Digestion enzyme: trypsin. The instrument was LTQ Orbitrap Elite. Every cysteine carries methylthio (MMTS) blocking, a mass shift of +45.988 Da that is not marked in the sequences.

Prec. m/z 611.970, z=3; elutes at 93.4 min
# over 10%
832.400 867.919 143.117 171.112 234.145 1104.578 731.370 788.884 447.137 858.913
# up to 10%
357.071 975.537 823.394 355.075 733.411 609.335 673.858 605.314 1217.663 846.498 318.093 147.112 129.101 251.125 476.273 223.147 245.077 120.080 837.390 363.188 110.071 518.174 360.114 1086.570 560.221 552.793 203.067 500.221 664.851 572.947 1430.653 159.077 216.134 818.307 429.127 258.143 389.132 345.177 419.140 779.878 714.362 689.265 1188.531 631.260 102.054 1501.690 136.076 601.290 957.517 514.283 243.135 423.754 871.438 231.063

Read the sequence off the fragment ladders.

The precursor is at m/z 611.970, its charge is 3+, and its neutral mass is 1832.888 Da.

y series (read from the C-terminus; start 19.018, water plus a proton):
y1 147.112: +128.094 = K
y2 234.145: +87.033 = S
y3 363.188: +129.043 = E
y4 476.273: +113.085 = L/I
y5 605.314: +129.041 = E
y6 733.411: +128.097 = K
y7 846.498: +113.087 = L/I
y8 975.537: +129.039 = E
y9 1104.578: +129.041 = E
y10 1217.663: +113.085 = L/I
Whole peptide (MH+) minus the last y ion: 616.23 = an open gap

b ladder, starting at 1.007 for a proton, read from the N-terminus:
b2 171.112: +170.105 = possibly A + V, or G + L/I (order not shown)
b3 258.143: +87.031 = S

Across the two ladders, b 258.143 to the complement of y 1217.663: 359.10 = an open gap

What the steps support is [gap 170.105]S[gap 359.10]LEELKELESK; they leave the rest open. Leu and Ile weigh the same, so both are written L.

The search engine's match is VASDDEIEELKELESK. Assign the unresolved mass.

170.105 = VA (calculated 170.106)
359.10 = DDE (calculated 359.096)
The whole peptide comes to 1832.889 Da, against 1832.888 measured.

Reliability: confident
Peak annotations: y14^2+ (832.400), y15^2+ (867.919), a2 (143.117), b2 (171.112), y2 (234.145), y9 (1104.578), y12^2+ (731.370), y13^2+ (788.884), internal SDDE (447.137), y15-H2O^2+ (858.913), y8 (975.537), y14-H2O^2+ (823.394), y6 (733.411), y10^2+ (609.335), y11^2+ (673.858), y5 (605.314), y10 (1217.663), y7 (846.498), internal SDD (318.093), y1 (147.112), y1-H2O (129.101), y4 (476.273), internal DE (245.077), y3 (363.188), y9-H2O (1086.570), y9^2+ (552.793), internal SD (203.067), y11-H2O^2+ (664.851), internal AS (159.077), y2-H2O (216.134), b3 (258.143), internal ASDD (389.132), y3-H2O (345.177), y13-H2O^2+ (779.878), immonium E (102.054), internal EI (243.135), y7^2+ (423.754), internal DD (231.063)